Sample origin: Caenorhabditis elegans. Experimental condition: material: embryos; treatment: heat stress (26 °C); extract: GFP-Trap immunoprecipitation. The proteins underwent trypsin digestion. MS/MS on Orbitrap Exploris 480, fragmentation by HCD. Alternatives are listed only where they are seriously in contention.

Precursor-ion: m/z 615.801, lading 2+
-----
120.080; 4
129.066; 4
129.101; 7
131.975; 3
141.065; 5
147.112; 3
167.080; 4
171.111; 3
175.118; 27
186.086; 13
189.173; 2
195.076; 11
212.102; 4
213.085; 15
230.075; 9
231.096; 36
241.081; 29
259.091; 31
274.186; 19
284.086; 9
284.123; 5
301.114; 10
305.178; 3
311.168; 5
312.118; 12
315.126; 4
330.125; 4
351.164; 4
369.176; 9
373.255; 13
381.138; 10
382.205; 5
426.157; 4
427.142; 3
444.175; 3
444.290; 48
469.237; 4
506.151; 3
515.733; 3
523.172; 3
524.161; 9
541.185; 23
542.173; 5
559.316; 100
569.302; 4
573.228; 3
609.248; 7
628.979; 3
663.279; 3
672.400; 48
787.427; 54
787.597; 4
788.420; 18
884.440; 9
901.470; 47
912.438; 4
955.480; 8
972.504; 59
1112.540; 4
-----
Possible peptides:
* EEANDIDAVVR [high]
PTMs: none
Molecular formula: C50H83N15O21
Calculated monoisotopic mass: 1229.5888 Da
Explained intensity: 77%
Cleavages seen: 9 of 10
Protein: DEP domain-containing protein (depd-5, A0ACB1G5X2)
Protein positions: 588-598
Protein's organism: Caenorhabditis elegans
Observed mass: 1229.587 Da
Fragment ions: internal AV = 171.111, y1 = 175.118, internal AN = 186.086, internal ND = 230.075, a2 = 231.096, b2-H2O = 241.081, b2 = 259.091, y2 = 274.186, internal AND = 301.114, b3-H2O = 312.118, internal EAN = 315.126, b3 = 330.125, y3 = 373.255, b4-H2O = 426.157, b4-NH3 = 427.142, b4 = 444.175, y4 = 444.290, b5-H2O = 541.185, b5-NH3 = 542.173, y5 = 559.316, y6 = 672.400, y7 = 787.427, y8-NH3 = 884.440, y8 = 901.470, y9-NH3 = 955.480, y9 = 972.504